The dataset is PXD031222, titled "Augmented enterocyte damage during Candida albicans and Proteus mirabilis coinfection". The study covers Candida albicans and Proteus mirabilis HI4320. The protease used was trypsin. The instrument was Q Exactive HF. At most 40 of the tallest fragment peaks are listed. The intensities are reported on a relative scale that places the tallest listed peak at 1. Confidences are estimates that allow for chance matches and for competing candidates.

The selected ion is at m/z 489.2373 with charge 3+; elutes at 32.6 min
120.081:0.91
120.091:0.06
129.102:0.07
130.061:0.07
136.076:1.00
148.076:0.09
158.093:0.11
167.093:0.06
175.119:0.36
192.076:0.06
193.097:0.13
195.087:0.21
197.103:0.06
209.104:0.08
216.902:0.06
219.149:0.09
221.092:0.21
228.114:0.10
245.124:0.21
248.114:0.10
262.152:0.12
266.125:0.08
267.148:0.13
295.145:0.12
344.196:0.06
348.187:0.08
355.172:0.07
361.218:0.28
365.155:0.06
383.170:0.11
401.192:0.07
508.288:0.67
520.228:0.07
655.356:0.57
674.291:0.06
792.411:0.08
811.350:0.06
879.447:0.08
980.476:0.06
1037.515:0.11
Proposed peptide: YGAHGTSHFFVSR
Est. probability: 0.99
Runners-up: none
Formula: C67H92N20O18 | Theoretical neutral mass: 1464.6898 Da | Error: +0.2 ppm | Explained intensity: 83% | Backbone bonds with an ion: 9 of 12 | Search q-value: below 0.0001 | Protein's organism: Proteus mirabilis | Observed mass: 1464.690 Da | Order not shown by the fragments: Y1-G2, A3-H4, G5-T6
Ion assignments:
175.12 → y1
262.15 → y2
361.22 → y3
508.29 → y4
655.36 → y5
792.41 → y6
879.45 → y7
1037.52 → y9
221.09 → b2
674.29 → b7
811.35 → b8
158.09 → y1-NH3
245.12 → y2-NH3
344.20 → y3-NH3
193.10 → a2
167.09 → internal-HG-CO
195.09 → internal-HG
209.10 → internal-AH
266.13 → internal-GAH
267.15 → internal-FF-CO
295.15 → internal-FF
383.17 → internal-HGTS
120.08 → Imm-F
136.08 → Imm-Y